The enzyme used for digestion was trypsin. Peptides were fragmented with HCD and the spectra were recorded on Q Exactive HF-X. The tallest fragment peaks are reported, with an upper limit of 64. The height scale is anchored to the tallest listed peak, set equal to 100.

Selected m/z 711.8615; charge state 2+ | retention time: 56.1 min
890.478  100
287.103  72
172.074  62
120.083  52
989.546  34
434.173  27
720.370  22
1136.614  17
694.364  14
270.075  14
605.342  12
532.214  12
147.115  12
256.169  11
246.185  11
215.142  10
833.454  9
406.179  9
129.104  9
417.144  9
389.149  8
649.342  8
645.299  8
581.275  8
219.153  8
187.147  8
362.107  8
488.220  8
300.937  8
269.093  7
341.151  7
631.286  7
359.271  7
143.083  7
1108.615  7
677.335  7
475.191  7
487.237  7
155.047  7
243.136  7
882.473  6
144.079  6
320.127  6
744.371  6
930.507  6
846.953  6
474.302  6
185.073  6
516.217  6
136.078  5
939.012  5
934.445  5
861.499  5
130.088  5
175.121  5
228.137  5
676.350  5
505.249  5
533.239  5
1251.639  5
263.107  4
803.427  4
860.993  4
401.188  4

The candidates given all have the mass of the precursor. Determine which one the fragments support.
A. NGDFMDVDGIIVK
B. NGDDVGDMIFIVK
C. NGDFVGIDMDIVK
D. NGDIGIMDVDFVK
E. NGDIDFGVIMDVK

C
Count of matched b and y ions: 9 for A, 7 for B, 14 for C, 6 for D and 7 for E.

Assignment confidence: almost certain
Fragment assignments: immonium F = 120.08, y1-H2O = 129.10, y1-NH3 = 130.09, a2 = 144.08, y1 = 147.12, b2-NH3 = 155.05, b2 = 172.07, y2 = 246.19, internal-DF = 263.11, b3-H2O = 269.09, b3-NH3 = 270.08, b3 = 287.10, internal-GDF = 320.13, y3 = 359.27, internal-DMD = 362.11, a4 = 406.18, b4-NH3 = 417.14, b4 = 434.17, y4 = 474.30, internal-IDMD = 475.19, a5 = 505.25, b5-NH3 = 516.22, b5 = 533.24, y5 = 605.34, y6 = 720.37, y7 = 833.45, y8 = 890.48, y9 = 989.55, y10 = 1136.61, y11 = 1251.64